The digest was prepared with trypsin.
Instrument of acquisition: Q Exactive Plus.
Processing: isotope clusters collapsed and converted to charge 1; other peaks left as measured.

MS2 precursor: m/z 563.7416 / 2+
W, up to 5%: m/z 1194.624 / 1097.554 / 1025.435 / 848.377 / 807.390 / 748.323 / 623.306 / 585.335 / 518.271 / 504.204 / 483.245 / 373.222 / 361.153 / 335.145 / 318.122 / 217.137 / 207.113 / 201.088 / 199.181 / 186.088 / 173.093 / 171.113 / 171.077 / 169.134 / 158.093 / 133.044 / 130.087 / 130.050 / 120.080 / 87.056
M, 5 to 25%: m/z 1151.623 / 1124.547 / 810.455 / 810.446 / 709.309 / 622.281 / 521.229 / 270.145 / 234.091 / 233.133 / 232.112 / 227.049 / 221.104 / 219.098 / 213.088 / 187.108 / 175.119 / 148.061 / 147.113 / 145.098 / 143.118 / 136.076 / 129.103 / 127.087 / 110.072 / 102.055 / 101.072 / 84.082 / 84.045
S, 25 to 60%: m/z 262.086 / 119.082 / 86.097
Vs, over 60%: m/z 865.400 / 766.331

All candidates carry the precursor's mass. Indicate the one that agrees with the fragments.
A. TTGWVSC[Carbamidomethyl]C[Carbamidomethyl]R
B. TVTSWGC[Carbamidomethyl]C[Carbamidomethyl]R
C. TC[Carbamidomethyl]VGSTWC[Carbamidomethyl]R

TC[Carbamidomethyl]VGSTWC[Carbamidomethyl]R, choice C. The matched b and y ions number 3 for A, 3 for B and 10 for C.

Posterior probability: 0.99
Labelled peaks: y1 +R at 175.119; y2 +C[Carbamidomethyl] at 335.145; y3 +W at 521.229; y4 +T at 622.281; y5 +S at 709.309; y6 +G at 766.331; y7 +V at 865.400; y8 +C[Carbamidomethyl] at 1025.435; b2 +TC[Carbamidomethyl] at 262.086; b3 +V at 361.153; y1-NH3 at 158.093; y2-NH3 at 318.122; y3-NH3 at 504.204; y6-H2O at 748.323; y7-NH3 at 848.377; a2 at 234.091; immonium C(cam) at 133.044